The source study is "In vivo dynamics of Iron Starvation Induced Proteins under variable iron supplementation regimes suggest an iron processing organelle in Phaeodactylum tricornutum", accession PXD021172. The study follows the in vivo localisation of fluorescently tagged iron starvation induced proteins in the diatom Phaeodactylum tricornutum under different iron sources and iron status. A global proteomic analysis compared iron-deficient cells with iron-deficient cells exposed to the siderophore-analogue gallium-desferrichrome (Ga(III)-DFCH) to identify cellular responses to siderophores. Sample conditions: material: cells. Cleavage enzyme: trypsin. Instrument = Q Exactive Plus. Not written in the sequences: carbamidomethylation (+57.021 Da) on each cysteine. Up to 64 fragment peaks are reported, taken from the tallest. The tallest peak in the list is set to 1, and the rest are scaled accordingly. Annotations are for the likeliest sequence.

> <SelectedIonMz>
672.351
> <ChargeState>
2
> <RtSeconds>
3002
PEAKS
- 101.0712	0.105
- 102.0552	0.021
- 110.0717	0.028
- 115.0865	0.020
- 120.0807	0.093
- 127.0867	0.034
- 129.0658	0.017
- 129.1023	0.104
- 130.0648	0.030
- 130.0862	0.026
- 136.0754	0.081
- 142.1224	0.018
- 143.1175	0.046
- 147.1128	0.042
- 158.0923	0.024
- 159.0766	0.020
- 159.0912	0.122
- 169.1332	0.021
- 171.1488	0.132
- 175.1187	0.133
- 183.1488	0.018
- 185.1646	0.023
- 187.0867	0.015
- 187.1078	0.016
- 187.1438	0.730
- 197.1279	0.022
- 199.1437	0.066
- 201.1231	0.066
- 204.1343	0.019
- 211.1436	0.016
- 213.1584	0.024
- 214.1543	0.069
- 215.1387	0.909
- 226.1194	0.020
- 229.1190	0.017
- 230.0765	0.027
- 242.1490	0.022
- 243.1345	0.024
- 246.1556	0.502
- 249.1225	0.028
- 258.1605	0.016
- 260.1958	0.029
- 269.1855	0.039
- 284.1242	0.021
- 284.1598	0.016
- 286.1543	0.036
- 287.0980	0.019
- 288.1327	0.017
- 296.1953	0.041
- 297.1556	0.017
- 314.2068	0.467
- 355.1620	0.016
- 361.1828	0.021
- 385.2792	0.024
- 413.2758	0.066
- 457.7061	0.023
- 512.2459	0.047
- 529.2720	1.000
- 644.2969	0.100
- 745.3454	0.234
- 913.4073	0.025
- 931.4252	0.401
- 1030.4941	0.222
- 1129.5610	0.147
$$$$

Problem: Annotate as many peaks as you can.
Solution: 158.0923 y1-17; 159.0912 Imm-W; 171.1488 internal-VV-28; 175.1187 y1; 185.1646 internal-IV-28; 187.1438 a2; 197.1279 b2-18; 199.1437 internal-VV; 213.1584 internal-IV; 215.1387 b2; 246.1556 y2; 258.1605 internal-VW-28; 284.1242 internal-DPA; 286.1543 internal-VW; 288.1327 internal-WT; 296.1953 b3-18; 314.2068 b3; 355.1620 internal-PADA; 361.1828 y3; 385.2792 a4; 413.2758 b4; 457.7061 y8-17^2+; 512.2459 y5-17; 529.2720 y5; 644.2969 y6; 745.3454 y7; 913.4073 y8-18; 931.4252 y8; 1030.4941 y9; 1129.5610 y10

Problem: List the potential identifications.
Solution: TIVVWTDPADAR
Est. probability: 99%

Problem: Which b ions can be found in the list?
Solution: b2, b3 and b4.

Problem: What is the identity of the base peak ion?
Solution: That peak, m/z 529.2720, is y5: the last 5 residues (PADAR), charge 1+.

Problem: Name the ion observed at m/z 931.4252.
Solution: Peak at m/z 931.4252, assigned y8: the last 8 residues (WTDPADAR), charge 1+.